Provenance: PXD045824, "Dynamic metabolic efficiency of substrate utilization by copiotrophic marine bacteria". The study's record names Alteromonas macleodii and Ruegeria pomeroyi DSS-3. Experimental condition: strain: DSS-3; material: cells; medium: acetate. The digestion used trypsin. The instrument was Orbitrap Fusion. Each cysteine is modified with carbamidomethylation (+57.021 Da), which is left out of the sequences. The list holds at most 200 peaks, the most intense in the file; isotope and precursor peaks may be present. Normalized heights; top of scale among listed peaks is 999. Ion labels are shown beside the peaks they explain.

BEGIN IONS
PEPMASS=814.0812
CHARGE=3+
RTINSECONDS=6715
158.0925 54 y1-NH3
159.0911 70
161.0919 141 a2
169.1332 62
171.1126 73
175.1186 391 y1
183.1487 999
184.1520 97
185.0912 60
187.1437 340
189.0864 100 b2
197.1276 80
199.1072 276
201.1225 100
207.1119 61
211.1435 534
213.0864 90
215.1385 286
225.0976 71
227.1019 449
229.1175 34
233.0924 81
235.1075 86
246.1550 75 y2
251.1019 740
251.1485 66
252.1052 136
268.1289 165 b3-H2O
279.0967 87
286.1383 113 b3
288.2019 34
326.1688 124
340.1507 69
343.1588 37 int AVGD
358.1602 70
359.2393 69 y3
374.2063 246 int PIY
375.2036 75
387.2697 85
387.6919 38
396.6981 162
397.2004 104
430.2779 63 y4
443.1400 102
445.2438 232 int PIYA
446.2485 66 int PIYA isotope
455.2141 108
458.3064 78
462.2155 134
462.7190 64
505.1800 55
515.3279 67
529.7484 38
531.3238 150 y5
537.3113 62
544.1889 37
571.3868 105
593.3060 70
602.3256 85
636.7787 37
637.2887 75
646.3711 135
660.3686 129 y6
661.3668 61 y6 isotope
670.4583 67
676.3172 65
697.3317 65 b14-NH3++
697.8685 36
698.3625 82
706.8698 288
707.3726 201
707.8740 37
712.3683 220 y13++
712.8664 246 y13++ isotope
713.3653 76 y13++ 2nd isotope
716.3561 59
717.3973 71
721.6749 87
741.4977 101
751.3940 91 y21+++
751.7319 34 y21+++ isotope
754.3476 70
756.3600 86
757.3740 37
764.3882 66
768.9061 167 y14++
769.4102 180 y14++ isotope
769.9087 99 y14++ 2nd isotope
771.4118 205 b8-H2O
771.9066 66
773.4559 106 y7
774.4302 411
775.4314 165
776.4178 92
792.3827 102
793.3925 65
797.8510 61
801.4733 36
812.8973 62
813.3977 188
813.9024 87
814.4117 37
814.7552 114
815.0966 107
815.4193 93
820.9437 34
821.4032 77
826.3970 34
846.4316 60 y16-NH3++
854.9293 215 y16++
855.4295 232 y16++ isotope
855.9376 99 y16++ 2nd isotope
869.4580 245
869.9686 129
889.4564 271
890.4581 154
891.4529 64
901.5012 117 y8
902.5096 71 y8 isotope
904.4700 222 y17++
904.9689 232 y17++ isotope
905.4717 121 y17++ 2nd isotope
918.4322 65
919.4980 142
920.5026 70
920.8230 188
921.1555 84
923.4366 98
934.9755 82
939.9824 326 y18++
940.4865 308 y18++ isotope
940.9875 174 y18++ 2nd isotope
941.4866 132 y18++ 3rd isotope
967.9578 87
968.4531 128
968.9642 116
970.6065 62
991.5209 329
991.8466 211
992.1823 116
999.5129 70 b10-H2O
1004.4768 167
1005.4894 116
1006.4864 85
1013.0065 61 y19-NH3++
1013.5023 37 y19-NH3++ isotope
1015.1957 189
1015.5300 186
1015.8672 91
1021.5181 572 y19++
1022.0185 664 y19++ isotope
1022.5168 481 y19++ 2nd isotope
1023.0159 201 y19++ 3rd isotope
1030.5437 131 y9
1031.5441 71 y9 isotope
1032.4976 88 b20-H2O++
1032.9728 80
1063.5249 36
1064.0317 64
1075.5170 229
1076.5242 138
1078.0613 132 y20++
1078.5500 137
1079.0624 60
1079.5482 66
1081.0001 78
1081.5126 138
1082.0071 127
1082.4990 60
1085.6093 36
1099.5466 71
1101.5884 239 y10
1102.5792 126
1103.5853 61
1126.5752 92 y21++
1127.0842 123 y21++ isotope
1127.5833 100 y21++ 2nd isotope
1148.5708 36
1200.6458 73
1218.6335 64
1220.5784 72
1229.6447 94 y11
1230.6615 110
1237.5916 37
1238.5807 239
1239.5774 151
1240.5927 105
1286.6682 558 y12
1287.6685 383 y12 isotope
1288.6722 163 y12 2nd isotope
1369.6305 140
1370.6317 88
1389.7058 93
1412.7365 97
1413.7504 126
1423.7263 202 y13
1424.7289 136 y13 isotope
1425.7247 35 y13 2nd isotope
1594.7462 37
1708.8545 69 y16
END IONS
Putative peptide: STPIYAVGDIHGQAEQLETALAR
Reliability: fairly high, 90%
Monoisotopic mass: 2439.2394 Da | Precursor mass error: -7.2 ppm | Explained intensity: 39% | Bond coverage: 20 of 22 | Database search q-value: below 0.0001 | From protein: Serine/threonine protein phosphatase family protein (SPO3358, Q5LN54) | Residues: 2-24 | Species: Ruegeria pomeroyi | Residues the ladder does not order: S1-T2, G8-D9
Looks chimeric with: DYPEVELSHMYADNGAMQLVR/3 at m/z 813.37, with 279.0967 is b2, 387.2697 is y3, 515.3279 is y4, 646.3711 is y5, 774.4302 is y7, 1237.5916 is y11